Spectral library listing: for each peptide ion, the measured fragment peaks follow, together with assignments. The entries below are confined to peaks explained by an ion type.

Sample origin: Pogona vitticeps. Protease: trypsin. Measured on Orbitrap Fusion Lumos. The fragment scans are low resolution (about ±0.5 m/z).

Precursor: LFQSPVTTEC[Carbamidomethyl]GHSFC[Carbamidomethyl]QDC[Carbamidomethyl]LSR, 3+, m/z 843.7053
1027.71 100 <y17++>
1071.20 60 <y18++>
929.66 37 <y15++>
1172.52 22 <y9>
1135.21 21 <y19++>
1018.71 15 <y17-H2O++>
233.27 15 <a2>
1062.18 15 <y18-H2O++>
1085.48 14 <y8>
938.50 14 <y7>
879.33 13 <y14++>
1526.57 13 <y12>
828.74 13 <y13++>
1366.61 10 <y11>
685.58 10 <y17+++>
745.45 8 <a7>
1309.60 8 <y10>
535.32 8 <y4>
1655.67 7 <y13>
261.24 6 <b2>
389.27 6 <b3>
778.49 6 <y6>
Confidence: confident, 99%